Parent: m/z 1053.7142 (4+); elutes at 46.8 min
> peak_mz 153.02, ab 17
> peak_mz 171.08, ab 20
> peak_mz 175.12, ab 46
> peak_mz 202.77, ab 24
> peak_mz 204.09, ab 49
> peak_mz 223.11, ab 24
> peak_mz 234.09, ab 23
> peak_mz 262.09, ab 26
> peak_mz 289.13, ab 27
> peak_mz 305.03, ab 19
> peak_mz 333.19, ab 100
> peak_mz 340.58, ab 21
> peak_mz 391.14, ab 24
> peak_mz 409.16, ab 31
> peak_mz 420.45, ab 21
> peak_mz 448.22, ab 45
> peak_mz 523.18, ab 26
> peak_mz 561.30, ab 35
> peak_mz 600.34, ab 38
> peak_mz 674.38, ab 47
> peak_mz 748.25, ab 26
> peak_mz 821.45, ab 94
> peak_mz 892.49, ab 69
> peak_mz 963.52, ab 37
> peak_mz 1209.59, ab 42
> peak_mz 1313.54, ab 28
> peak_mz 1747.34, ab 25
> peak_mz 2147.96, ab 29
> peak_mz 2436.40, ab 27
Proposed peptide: C[Carbamidomethyl]TFC[Carbamidomethyl]YDVC[Carbamidomethyl]KPDASC[Carbamidomethyl]DQARPPPVQSYMDAAFLLDASR (highly likely, 90%)
Elemental formula: C179H271N49O59S5
Bonds covered: 11 of 35
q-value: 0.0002
Observed mass: 4210.828 Da
Order not shown by the fragments: C1-T2, C4-Y25, M26-D27, A34-S35
Peak labels:
* 175.12 = y1+
* 333.19 = y3+
* 448.22 = y4+
* 561.30 = y5+
* 674.38 = y6+
* 821.45 = y7+
* 892.49 = y8+
* 963.52 = y9+
* 1209.59 = y11+
* 262.09 = b2+
* 409.16 = b3+
* 391.14 = b3-H2O+
* 234.09 = a2+

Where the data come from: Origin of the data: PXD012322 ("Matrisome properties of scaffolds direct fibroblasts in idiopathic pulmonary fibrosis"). The sample was sourced from Homo sapiens. Experimental condition: clinical group: healthy. Peptides were produced with trypsin as the protease. Tandem mass spectra were obtained on Q Exactive by means of HCD fragmentation.